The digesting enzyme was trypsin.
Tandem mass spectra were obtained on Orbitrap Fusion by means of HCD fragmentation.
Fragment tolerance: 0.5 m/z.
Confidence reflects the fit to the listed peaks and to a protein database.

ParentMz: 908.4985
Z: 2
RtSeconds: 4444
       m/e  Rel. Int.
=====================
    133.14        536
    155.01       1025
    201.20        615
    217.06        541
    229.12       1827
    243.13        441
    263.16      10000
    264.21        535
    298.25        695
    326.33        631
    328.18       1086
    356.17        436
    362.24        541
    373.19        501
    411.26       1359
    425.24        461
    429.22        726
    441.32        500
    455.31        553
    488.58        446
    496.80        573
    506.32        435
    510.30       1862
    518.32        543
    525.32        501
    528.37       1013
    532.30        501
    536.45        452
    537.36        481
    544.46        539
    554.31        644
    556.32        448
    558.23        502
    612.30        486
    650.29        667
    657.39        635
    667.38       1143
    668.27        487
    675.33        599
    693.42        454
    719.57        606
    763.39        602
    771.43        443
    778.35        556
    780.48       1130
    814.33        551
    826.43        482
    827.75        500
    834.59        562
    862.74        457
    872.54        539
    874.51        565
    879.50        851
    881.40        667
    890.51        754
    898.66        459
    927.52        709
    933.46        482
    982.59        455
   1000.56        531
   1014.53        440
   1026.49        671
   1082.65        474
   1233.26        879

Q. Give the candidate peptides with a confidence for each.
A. DLVTVFPEVVNQIVPF
Probability correct: 99%
Alternatives: none

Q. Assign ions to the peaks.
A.
mz,ion
201.20,a2
229.12,b2
263.16,y2
328.18,b3
362.24,y3
411.26,b4-H2O
429.22,b4
510.30,b5-H2O
528.37,b5
657.39,b6-H2O
675.33,b6
982.59,b9-H2O
1000.56,b9
1026.49,y9-H2O